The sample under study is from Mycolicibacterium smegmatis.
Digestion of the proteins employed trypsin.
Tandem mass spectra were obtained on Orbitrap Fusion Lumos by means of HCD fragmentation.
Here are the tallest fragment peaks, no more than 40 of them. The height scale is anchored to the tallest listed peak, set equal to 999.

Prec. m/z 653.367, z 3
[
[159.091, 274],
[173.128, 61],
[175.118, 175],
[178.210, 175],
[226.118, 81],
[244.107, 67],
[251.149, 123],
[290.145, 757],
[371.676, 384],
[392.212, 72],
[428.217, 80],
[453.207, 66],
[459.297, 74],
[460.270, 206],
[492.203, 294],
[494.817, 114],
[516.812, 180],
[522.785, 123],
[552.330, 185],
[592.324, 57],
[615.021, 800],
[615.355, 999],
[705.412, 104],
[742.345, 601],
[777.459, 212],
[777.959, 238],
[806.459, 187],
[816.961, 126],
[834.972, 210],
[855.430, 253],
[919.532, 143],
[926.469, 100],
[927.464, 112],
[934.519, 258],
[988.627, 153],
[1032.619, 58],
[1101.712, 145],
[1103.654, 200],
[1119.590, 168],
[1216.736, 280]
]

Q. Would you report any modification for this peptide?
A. Negative.

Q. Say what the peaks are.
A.
y1+ +R 175.118
y2+ +D 290.145
y4+ +SD 492.203
y6+ +HL 742.345
y6++ 371.676
y7+ +I 855.430
y7++ 428.217
y8+ +A 926.469
y14++ 816.961
y16+++ +PI 615.021
b8+ 919.532
b8++ 460.270
b9+ +L 1032.619
b9++ 516.812
b10+ +A 1103.654
b10++ 552.330
b11+ +I 1216.736
b14++ +HLS 777.459
b15++ +D 834.972
int(PQ) 226.118
int(IH) 251.149
int(HLSD) 453.207
y16+++ iso1 615.355
b14++ iso1 777.959
y8+ iso1 927.464

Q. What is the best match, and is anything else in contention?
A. DPILRVPQLAIHLSDDR (0.99)